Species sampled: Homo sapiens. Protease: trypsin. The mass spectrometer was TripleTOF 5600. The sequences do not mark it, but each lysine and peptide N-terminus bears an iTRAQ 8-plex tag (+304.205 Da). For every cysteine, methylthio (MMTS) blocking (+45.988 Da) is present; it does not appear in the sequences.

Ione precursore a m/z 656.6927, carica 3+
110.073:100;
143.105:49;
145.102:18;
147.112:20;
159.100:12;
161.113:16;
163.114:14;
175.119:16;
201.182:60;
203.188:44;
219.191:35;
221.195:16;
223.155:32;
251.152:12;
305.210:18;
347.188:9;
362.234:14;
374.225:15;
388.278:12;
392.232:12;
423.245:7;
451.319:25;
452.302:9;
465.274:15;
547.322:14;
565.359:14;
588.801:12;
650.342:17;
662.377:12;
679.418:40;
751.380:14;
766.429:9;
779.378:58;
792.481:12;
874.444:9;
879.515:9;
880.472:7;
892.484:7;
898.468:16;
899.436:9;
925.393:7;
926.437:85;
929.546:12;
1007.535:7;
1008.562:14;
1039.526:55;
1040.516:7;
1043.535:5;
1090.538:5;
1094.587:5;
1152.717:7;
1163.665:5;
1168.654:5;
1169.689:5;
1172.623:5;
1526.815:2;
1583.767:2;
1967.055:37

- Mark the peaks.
  451.319 y1+ +K, 565.359 y2+ +N, 792.481 y4+ +IN, 929.546 y5+ +H, 465.274 y5++, 650.342 b3+ +SEE, 779.378 b4+ +E, 926.437 b5+ +F, 1039.526 b6+ +I, 588.801 b7++ +H, 662.377 y3-NH3+, 751.380 a4+, 110.073 Imm-H

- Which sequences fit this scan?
  #1 SEEEFIHINNK, probability 99%

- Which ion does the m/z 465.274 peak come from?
  The peak at m/z 465.274 comes from y5++, that is, the last 5 residues (HINNK), charge 2+.